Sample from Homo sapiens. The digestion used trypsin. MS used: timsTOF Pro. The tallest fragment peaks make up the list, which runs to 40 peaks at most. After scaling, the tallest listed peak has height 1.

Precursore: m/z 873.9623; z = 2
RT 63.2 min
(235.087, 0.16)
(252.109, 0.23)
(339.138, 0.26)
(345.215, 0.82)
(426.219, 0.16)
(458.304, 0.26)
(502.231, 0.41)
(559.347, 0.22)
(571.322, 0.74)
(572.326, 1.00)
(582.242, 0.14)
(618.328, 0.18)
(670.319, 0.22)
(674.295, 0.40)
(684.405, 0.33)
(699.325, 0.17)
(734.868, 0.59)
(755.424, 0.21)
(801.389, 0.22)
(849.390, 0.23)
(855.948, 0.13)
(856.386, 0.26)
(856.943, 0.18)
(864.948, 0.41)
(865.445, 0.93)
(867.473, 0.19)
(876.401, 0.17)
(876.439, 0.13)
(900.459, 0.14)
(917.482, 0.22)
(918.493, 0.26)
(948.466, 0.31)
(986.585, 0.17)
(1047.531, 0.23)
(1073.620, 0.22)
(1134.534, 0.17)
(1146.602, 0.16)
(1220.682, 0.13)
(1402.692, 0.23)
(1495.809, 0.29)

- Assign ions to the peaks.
  235.09 = b2-NH3, 252.11 = b2, 339.14 = b3, 345.22 = y3, 458.30 = y4, 559.35 = y5, 674.30 = b6, 856.39 = b8-H2O, 864.95 = precursor-H2O^2+, 865.45 = precursor-NH3^2+, 986.59 = y9, 1073.62 = y10, 1220.68 = y11, 1402.69 = b13, 1495.81 = y14

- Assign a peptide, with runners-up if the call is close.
  - NHSTSFSLSNLTLPTK: confident, 99%